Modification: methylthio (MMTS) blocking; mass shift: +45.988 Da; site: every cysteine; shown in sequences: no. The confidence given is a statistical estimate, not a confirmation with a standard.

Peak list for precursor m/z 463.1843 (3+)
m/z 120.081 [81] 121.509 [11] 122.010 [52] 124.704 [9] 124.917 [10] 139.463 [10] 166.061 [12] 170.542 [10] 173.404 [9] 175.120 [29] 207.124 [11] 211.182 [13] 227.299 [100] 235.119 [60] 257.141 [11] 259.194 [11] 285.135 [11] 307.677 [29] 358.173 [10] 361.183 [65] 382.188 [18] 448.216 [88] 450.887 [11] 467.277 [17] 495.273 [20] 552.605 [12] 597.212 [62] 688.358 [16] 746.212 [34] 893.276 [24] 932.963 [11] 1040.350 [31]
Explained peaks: 120.081: imm. F, 175.120: y(1), 207.124: int(PH-CO), 235.119: int(PH), 257.141: int(HF-CO), 285.135: int(HF), 361.183: y(3), 382.188: int(PHF), 448.216: y(4), 467.277: a(4), 495.273: b(4), 597.212: y(5), 746.212: y(6), 893.276: y(7), 1040.350: y(8)
Top candidate: LPHFFCCSGER
Estimated probability: 0.99
Other candidates: -
Modifications: only the fixed ones
Elemental formula: C59H86N16O15S4
Monoisotopic mass: 1386.5341 Da
Share of listed intensity explained: 63%
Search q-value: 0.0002
Precursor neutral mass: 1386.531 Da

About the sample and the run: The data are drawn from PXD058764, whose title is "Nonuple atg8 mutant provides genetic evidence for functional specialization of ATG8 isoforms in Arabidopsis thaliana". Sample source (organism): Arabidopsis thaliana. Experimental condition: strain: Col-0; material: seedlings, 7-day-old; extract: streptavidin pull-down of biotinylated proteins, on-bead trypsin digest. The sample was digested using trypsin. Acquisition details: instrument Orbitrap Exploris 480, fragmentation HCD.